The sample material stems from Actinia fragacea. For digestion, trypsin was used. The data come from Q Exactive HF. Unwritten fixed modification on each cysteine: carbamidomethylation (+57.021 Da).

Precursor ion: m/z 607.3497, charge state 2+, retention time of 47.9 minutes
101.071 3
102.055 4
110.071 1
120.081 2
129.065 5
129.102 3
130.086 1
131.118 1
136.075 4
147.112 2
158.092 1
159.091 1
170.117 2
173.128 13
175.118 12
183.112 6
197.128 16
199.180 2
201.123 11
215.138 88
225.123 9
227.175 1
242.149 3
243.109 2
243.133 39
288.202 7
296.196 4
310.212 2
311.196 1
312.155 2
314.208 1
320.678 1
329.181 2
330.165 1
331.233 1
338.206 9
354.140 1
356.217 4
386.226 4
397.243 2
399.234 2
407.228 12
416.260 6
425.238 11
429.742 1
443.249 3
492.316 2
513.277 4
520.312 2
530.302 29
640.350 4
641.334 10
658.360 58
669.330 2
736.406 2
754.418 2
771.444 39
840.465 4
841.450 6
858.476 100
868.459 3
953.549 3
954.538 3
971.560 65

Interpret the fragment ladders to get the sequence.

The 2+ precursor at m/z 607.3497 corresponds to a neutral mass of 1212.685 Da.

y ions in order from the C-terminus, measured from water plus a proton (19.018):
y1 175.118: +156.100 = R
y2 288.202: +113.084 = L/I
y3 416.260: +128.058 = Q
y4 530.302: +114.042 = N
y5 658.360: +128.058 = Q
y6 771.444: +113.084 = L/I
y7 858.476: +87.032 = S
y8 971.560: +113.084 = L/I
Remainder from the last y ion to MH+: 242.13 = possibly E + L/I, or K + N (order not shown)

b series (read from the N-terminus; start 1.007, a proton):
b2 243.133: +242.126 = possibly E + L/I, or K + N (order not shown)
b3 356.217: +113.084 = L/I
b4 443.249: +87.032 = S

Reading, N- to C-terminus: [242.126 Da]LSLQNQLR (unresolved stretches are given as masses). Read L as L or I.

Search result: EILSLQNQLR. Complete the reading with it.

The gap of 242.126 is EI, calculated 242.127.
Whole peptide: calculated 1212.683 Da, measured 1212.685.

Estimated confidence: 0.99
Peak annotations: 101.071 immonium Q; 102.055 a1; 158.092 y1-NH3; 173.128 int LS-CO; 175.118 y1; 183.112 int LS-H2O; 199.180 int IL-CO; 201.123 int LS; 215.138 a2; 225.123 b2-H2O; 227.175 int IL; 242.149 int LQ; 243.109 int QN; 243.133 b2; 288.202 y2; 296.196 int ILS-H2O; 314.208 int ILS; 329.181 int SLQ; 338.206 b3-H2O; 356.217 b3; 386.226 y6++; 399.234 y3-NH3; 416.260 y3; 425.238 b4-H2O; 429.742 y7++; 443.249 b4; 513.277 y4-NH3; 530.302 y4; 641.334 y5-NH3; 658.360 y5; 754.418 y6-NH3; 771.444 y6; 840.465 y7-H2O; 841.450 y7-NH3; 858.476 y7; 953.549 y8-H2O; 954.538 y8-NH3; 971.560 y8